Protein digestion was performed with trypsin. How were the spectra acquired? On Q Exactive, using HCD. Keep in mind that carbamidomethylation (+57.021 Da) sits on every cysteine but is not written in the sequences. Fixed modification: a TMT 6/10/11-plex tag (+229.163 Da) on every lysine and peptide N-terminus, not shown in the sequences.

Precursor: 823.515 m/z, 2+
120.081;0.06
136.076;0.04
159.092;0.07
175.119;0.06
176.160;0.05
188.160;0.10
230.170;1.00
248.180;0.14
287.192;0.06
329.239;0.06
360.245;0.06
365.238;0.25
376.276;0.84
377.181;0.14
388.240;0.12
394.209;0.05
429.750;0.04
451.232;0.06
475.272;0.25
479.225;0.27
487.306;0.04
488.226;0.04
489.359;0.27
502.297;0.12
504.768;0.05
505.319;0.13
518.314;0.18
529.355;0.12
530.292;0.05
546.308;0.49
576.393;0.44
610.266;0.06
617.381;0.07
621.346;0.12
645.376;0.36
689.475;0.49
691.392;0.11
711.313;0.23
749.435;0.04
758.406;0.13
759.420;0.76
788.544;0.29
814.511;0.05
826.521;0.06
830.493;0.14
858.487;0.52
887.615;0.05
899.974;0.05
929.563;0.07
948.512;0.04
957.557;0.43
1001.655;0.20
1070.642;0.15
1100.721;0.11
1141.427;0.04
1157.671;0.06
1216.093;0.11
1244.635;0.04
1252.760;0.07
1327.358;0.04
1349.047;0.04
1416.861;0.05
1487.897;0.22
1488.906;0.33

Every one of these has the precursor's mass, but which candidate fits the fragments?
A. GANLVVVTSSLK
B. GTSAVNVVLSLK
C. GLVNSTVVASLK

Option B. Ion types: b and y; matched: 6 for A, 18 for B and 6 for C.

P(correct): 99%
Peak assignments: tag ion 230.170, b1 287.192, a2 360.245, y1 376.276, b2 388.240, b3 475.272, y2 489.359, a4 518.314, b4 546.308, y3 576.393, a5 617.381, b5 645.376, y4 689.475, b6 759.420, y5 788.544, precursor-18^2 814.511, a7 830.493, b7 858.487, y6 887.615, a8 929.563, b8 957.557, y7 1001.655, b9 1070.642, y8 1100.721, b10 1157.671